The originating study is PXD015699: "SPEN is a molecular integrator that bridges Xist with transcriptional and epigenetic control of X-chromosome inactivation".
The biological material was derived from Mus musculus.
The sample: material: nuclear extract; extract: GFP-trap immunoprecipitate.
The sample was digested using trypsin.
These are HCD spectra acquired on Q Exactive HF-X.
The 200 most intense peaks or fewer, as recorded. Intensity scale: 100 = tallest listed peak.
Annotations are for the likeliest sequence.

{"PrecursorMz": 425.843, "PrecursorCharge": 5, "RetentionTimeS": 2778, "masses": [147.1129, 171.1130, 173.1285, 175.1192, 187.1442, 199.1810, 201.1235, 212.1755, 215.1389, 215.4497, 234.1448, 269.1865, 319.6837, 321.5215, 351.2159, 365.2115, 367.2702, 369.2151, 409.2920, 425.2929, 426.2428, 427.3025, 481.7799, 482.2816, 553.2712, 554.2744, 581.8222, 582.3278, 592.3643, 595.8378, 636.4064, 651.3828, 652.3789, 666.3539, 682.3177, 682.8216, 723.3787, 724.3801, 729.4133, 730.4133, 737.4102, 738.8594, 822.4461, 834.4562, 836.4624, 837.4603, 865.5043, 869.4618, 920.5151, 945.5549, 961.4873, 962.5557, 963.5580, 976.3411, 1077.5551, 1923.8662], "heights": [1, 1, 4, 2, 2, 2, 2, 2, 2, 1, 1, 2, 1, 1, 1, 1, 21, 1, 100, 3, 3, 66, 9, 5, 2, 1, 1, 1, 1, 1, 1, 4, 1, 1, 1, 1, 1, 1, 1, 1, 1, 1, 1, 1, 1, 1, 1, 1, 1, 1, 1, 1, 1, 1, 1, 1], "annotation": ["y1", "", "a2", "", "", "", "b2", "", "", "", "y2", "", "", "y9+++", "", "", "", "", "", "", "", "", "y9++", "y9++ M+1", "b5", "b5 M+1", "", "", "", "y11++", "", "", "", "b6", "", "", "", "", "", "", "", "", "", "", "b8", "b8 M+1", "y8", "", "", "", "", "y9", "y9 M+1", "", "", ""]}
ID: LSSHQLVAVLDPPRAGLHSK 90%
Chemical formula: C94H157N29O27
Monoisotopic mass: 2124.1804 Da
Explained intensity: 12%
Taxon: Mus musculus
Neutral mass: 2124.179 Da
Stretches of unproven order: L1-S2, S3-Q5, V7-A8, L10-D11, P13-H18